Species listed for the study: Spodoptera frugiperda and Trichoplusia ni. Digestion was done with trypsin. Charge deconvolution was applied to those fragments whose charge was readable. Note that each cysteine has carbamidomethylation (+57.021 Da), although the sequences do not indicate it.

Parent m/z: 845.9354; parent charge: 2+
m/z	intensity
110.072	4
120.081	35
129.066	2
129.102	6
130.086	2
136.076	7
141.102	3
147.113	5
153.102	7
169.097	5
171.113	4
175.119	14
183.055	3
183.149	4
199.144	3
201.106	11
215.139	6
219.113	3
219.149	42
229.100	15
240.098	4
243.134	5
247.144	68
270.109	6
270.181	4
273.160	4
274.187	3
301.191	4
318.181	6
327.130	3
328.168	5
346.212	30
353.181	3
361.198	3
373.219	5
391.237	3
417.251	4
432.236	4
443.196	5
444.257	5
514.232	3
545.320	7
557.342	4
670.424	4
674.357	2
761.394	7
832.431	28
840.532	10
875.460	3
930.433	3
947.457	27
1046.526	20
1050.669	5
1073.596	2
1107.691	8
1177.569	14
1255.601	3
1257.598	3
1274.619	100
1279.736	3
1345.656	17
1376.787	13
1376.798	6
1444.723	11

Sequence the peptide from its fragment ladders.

The precursor at m/z 845.9354 with charge 2+ has a neutral mass of 1689.856 Da.

y series read C-terminus first; origin at water plus a proton (19.018):
y1 175.119: +156.101 = R
y2 361.198: +186.079 = W
y3 432.236: +71.038 = A
y4 545.320: +113.084 = L/I
y5 674.357: +129.037 = E
y6 761.394: +87.037 = S
y7 832.431: +71.037 = A
y8 947.457: +115.026 = D
y9 1046.526: +99.069 = V
y10 1177.569: +131.043 = M
y11 1274.619: +97.050 = P
y12 1345.656: +71.037 = A
y13 1444.723: +99.067 = V
Gap from the last y ion to MH+: 246.14 = a gap (could be F + V, in either order)

Beginning at a proton (1.007), read the b ions from the N-terminus:
b2 247.144: +246.137 = a gap (could be F + V, in either order)
b3 346.212: +99.068 = V
b4 417.251: +71.039 = A

These singly charged ions give only part of the sequence: (246.137 Da)VAPMVDASELAWR. Read L as L or I.

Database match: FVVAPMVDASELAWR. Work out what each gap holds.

246.137 = FV (calculated 246.137)
Calculated mass 1689.855 Da; observed 1689.856 Da.

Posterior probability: 99%
Peak identities:
- 120.081: Imm-F
- 141.102: internal AP-CO
- 169.097: internal AP
- 171.113: internal VA
- 175.119: y1
- 199.144: internal VV
- 201.106: internal PM-CO
- 215.139: internal EL-CO
- 219.149: a2
- 229.100: internal PM
- 243.134: internal EL
- 247.144: b2
- 270.181: internal VVA
- 328.168: internal PMV
- 346.212: b3
- 361.198: y2
- 417.251: b4
- 432.236: y3
- 443.196: internal PMVD
- 514.232: internal PMVDA
- 545.320: y4
- 674.357: y5
- 761.394: y6
- 832.431: y7
- 930.433: y8-NH3
- 947.457: y8
- 1046.526: y9
- 1177.569: y10
- 1257.598: y11-NH3
- 1274.619: y11
- 1345.656: y12
- 1444.723: y13